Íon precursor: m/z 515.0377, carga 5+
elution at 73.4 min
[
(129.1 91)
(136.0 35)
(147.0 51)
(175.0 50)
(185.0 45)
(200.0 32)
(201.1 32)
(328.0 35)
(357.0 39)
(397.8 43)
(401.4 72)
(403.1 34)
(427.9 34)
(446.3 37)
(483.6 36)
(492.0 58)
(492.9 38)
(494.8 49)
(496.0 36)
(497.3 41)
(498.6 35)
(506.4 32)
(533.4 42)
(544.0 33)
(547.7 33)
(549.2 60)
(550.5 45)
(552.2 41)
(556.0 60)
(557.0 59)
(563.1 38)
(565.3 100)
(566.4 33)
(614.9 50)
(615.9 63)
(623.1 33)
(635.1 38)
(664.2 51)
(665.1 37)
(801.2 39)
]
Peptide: ESM[Oxidation]DTINHASQLVEQAHDMRDK, probability 0.90
Chemical formula: C103H167N33O40S2; Calculated mass: 2570.1489 Da; Explained intensity: 15%; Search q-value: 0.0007; Order not fixed by the main ion series: E1-Q11, L12-A16, M19-D21
Fragment annotation: b11++ at 615.9 | y4 at 549.2 | y1 at 147.0 | y5 at 664.2 | y6 at 801.2

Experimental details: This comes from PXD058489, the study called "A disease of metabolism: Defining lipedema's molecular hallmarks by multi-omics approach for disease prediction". The biological material was derived from Homo sapiens. Recorded for this sample: run type: fraction series; material: subcutaneous adipose tissue; fraction: gel slice 1. Cleaved with trypsin. Acquisition was done on Orbitrap Fusion Lumos. Low-resolution MS/MS; allow 0.5 m/z on fragment masses.